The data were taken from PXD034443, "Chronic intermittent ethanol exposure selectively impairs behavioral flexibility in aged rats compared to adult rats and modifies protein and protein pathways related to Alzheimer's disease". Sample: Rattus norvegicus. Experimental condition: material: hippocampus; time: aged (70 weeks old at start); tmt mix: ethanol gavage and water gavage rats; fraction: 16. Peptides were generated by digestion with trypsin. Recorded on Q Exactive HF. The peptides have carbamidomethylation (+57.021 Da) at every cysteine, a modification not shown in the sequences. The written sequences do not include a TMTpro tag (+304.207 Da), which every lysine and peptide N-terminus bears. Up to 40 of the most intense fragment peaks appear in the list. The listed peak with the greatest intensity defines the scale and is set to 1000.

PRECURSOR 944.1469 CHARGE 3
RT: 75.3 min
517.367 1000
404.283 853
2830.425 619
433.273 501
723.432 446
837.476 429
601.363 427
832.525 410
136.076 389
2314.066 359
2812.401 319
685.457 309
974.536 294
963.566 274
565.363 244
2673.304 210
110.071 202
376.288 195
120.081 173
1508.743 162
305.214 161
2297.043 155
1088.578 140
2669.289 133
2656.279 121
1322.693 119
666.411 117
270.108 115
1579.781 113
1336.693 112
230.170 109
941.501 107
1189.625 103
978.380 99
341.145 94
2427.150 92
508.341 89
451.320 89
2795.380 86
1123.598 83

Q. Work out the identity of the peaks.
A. 517.367 (b2), 404.283 (b1), 2830.425 (p), 723.432 (y5), 837.476 (y6), 832.525 (b5), 2314.066 (y19), 685.457 (b4), 974.536 (y7), 963.566 (b6), 565.363 (y3), 110.071 (imm(H)), 376.288 (a1), 120.081 (imm(F)), 1508.743 (y12), 305.214 (cleaved tag), 2297.043 (y19-NH3), 1088.578 (y8), 1322.693 (b9), 666.411 (y4), 1579.781 (y13), 1336.693 (y10), 1189.625 (y9), 2427.150 (y20), 508.341 (y2), 451.320 (y1), 1123.598 (b7)

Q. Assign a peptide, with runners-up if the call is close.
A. VIPAFMCQAGDFTNHNGTGGK 99%

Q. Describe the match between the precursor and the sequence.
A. Theoretical m/z 944.1469; mass error 0.0 ppm.

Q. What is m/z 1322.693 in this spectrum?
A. Ion b9 is the peak at m/z 1322.693: the first 9 residues (VIPAFMCQA), charge 1+.

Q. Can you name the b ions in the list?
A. b1, b2, b4, b5, b6, b7 and b9.